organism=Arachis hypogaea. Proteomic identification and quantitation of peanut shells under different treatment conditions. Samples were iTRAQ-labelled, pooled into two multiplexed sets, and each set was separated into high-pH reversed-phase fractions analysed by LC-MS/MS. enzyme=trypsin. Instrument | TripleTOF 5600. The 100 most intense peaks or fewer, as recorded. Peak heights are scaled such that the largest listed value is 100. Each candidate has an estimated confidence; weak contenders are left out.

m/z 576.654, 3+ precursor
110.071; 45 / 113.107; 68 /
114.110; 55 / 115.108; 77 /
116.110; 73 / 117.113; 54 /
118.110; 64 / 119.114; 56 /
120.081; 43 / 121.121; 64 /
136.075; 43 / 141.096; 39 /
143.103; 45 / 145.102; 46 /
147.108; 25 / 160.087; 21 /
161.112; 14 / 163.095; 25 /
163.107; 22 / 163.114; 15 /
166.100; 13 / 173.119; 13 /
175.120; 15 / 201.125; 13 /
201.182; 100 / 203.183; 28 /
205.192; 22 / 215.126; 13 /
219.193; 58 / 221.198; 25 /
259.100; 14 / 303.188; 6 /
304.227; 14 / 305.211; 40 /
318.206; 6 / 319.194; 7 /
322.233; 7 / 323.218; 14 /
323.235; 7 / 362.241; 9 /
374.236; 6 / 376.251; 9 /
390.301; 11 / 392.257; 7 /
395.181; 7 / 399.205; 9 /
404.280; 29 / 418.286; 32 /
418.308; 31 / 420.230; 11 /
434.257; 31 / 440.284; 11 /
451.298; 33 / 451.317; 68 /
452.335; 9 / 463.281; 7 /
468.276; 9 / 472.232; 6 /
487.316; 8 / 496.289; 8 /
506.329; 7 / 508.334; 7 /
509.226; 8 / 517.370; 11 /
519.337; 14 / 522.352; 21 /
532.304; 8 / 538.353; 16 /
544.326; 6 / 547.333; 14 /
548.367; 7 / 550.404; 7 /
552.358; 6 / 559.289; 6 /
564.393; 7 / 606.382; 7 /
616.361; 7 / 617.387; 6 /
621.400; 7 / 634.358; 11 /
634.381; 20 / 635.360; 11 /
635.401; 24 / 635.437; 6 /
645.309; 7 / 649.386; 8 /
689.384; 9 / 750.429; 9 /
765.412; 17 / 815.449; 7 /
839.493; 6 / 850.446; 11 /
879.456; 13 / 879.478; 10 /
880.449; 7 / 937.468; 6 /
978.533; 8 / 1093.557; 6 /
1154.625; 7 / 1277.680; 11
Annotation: 451.317 y1 +K[+304.2054] | 538.353 y2 +S | 635.401 y3 +P | 318.206 y3++ | 750.429 y4 +D | 634.381 b3 +[+304.2054]-ISE | 765.412 b4 +M | 879.456 b5 +N | 978.533 b6 +V | 1093.557 b7 +D | 617.387 y3-H2O | 487.316 b2-H2O | 616.361 b3-H2O | 390.301 a1 | 606.382 a3 | 305.211 cleaved tag | 113.107 reporter | 114.110 reporter | 115.108 reporter | 116.110 reporter | 117.113 reporter | 118.110 reporter | 119.114 reporter | 121.121 reporter
Possible identities:
  [+304.2054]-ISEMNVDPSK[+304.2054], probability 0.90
Modified residues: an iTRAQ 8-plex tag on the N-terminus and an iTRAQ 8-plex tag on K10; Backbone bonds with an ion: 7 of 9; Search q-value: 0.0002; Stretches of unproven order: I1-E3